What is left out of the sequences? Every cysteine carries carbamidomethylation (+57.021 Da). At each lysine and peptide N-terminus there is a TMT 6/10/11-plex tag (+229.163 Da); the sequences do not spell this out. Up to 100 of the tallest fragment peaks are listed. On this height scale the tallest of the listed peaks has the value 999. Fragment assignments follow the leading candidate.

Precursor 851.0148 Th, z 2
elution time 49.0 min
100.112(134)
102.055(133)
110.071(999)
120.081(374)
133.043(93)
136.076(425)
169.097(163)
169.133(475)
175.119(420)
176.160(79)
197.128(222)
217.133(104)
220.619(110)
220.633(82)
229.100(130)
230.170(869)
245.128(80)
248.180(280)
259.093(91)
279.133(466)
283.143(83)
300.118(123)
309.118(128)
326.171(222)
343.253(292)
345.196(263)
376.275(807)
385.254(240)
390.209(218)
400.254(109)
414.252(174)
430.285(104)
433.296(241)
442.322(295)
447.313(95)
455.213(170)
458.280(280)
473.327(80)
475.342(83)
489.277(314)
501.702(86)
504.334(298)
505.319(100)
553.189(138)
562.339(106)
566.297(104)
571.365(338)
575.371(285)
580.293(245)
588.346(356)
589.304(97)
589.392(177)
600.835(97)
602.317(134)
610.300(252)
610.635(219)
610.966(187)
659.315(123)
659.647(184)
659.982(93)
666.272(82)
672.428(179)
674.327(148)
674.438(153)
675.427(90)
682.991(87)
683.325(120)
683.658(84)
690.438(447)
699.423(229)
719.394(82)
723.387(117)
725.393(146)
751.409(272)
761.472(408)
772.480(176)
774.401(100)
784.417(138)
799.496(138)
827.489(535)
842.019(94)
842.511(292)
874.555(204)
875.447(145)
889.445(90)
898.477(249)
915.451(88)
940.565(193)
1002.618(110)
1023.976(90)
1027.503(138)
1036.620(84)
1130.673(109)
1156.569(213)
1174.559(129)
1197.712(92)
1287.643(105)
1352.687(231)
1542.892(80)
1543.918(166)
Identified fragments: {"376.28": "y1", "433.30": "y2", "504.33": "y3", "575.37": "y4", "674.44": "y5", "761.47": "y6", "874.56": "y7", "1002.62": "y8", "1130.67": "y9", "345.20": "b1", "458.28": "b2", "571.37": "b3", "699.42": "b4", "827.49": "b5", "940.57": "b6", "1197.71": "b9", "430.29": "a2", "842.02": "prec-H2O++", "842.51": "prec-NH3++", "230.17": "cleaved tag"}
First choice: DLLQQISVAAGK - 90%
Mods: only the fixed ones
Elemental formula: C70[13C]8H135N17[15N]2O22
Calculated mass: 1700.0238 Da
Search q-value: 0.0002
Neutral mass: 1700.015 Da
Probable co-eluting peptide: LVFTHPFEAGHTM(ox)DM(ox)APVEEFYVVSQR/4 at m/z 850.42, with y1 175.12, y3 390.21, b2 442.32, y4 489.28, y5 588.35, b3 589.39, b4 690.44, y6 751.41, y7 898.48, y9 1156.57, y11 1352.69

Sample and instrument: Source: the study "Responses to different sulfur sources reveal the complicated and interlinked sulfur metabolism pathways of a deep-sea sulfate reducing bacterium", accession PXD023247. Organism: Oceanidesulfovibrio marinus. The sample: run type: fraction series; strain: CS1; material: cells. Protease used: trypsin. MS instrument: Q Exactive Plus | fragmentation: HCD.